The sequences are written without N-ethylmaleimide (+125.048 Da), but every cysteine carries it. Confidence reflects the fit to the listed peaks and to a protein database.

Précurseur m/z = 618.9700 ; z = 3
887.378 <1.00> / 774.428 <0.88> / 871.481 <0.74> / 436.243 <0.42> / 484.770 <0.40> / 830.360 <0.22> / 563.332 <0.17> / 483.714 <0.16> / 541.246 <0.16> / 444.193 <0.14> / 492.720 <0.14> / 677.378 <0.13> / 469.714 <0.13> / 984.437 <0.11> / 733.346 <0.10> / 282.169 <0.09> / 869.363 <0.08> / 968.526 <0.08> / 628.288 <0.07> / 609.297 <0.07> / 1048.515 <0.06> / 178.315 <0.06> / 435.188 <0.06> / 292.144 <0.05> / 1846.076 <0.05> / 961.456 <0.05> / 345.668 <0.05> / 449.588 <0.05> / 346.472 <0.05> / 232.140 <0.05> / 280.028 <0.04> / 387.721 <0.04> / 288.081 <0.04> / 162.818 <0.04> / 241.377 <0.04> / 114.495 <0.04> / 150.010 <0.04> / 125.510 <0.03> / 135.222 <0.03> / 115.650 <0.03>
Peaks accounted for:
563.332 y5
282.169 y5++
677.378 y7 +GG
774.428 y8 +P
387.721 y8++
871.481 y9 +P
436.243 y9++
968.526 y10 +P
484.770 y10++
830.360 b9
887.378 b10 +G
444.193 b10++
984.437 b11 +P
492.720 b11++
541.246 b12++ +P
869.363 b10-H2O
435.188 b10-H2O++
483.714 b11-H2O++
Possible peptides:
1. RWGGGGGSDGPPPGGPPPPR (90%)
Modifications: none | Formula: C81H119N27O24 | Monoisotopic mass: 1853.8921 Da | Explained intensity: 81% | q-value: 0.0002 | Observed mass: 1853.888 Da | Stretches of unproven order: R1-D9, P16-R20

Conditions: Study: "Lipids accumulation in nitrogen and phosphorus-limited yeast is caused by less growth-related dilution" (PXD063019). The study's record names Yarrowia lipolytica and Rhodotorula toruloides. Digestion enzyme: trypsin. Fragmentation was carried out by HCD.